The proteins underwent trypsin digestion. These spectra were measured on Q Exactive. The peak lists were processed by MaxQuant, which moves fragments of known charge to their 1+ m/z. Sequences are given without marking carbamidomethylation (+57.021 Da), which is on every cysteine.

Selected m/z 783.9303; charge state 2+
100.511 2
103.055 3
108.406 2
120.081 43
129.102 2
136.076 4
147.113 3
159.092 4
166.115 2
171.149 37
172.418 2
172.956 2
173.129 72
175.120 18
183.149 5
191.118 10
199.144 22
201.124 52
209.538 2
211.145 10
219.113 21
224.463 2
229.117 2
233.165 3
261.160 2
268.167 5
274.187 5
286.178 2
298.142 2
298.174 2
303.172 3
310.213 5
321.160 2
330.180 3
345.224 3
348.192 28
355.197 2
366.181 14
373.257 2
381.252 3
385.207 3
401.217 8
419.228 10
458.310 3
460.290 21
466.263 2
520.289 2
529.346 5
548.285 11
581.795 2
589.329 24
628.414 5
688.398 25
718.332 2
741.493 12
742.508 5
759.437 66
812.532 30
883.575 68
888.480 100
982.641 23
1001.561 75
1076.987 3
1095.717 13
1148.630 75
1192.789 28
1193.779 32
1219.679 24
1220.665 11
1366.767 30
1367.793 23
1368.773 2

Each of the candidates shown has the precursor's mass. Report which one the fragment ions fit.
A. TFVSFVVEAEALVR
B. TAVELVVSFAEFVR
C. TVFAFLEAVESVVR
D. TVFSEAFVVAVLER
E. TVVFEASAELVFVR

Choice C, TVFAFLEAVESVVR. Matching b and y ions: 5 for A, 2 for B, 14 for C, 4 for D and 3 for E.

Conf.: 0.99
Fragment matches: 175.12 y1 | 274.19 y2 | 373.26 y3 | 460.29 y4 | 589.33 y5 | 688.40 y6 | 759.44 y7 | 888.48 y8 | 1001.56 y9 | 1148.63 y10 | 1219.68 y11 | 201.12 b2 | 348.19 b3 | 419.23 b4 | 330.18 b3-H2O | 401.22 b4-H2O | 548.29 b5-H2O | 173.13 a2 | 171.15 internal VV-CO | 191.12 internal FA-CO | 199.14 internal VV | 219.11 internal FA | 229.12 internal VE | 233.17 internal FL-CO | 261.16 internal FL | 268.17 internal SVV-H2O | 286.18 internal SVV | 366.18 internal FAF | 120.08 imm F